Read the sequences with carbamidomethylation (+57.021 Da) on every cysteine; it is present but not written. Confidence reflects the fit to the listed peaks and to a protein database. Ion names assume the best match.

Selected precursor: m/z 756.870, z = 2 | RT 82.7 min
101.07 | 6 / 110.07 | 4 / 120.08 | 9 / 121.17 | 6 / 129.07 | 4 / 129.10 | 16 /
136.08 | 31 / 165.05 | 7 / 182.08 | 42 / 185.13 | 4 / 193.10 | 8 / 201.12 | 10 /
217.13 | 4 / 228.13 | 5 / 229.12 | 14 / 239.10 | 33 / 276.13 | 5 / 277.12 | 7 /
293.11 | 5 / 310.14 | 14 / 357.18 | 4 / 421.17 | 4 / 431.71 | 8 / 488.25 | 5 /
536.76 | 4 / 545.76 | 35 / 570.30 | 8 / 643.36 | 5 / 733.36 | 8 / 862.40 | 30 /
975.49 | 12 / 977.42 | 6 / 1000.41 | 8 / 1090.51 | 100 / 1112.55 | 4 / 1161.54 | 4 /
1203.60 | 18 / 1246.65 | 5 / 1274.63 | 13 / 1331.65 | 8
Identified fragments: 182.08 y1; 239.10 y2; 310.14 y3; 228.13 b2; 570.30 b5; 733.36 b6; 862.40 b7; 431.71 b7^2; 975.49 b8; 488.25 b8^2; 1090.51 b9; 545.76 b9^2; 1203.60 b10; 1274.63 b11; 1331.65 b12; 536.76 b9-18^2; 1246.65 a11; 101.07 int AG-28; 129.07 int AG; 185.13 int IA; 201.12 int ID-28; 229.12 int ID; 293.11 int EY; 357.18 int DIAG; 136.08 Y immonium
Best match: INRGEYEIDIAGY
Confidence: 99%
PTMs: none; Theoretical neutral mass: 1511.7256 Da; Intensity explained: 82%; Backbone bonds with an ion: 9 of 12; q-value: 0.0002; From protein: Pyruvate dehydrogenase phosphatase regulatory subunit, mitochondrial (PDPR, Q8NCN5); Position in protein: 835-847; Precursor neutral mass: 1511.725 Da

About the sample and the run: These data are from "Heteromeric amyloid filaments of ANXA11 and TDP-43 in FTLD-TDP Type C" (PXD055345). The sample comes from Homo sapiens. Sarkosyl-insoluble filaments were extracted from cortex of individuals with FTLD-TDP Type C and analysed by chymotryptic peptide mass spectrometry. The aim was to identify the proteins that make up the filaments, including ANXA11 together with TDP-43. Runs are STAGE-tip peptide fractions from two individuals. The sample: material: prefrontal cortex, sarkosyl-insoluble filament extract; clinical group: FTLD-TDP type C; extract: sarkosyl-insoluble, chymotrypsin digest; fraction: 2. Proteolytic enzyme: chymotrypsin. MS instrument: Q Exactive Plus | fragmentation: HCD.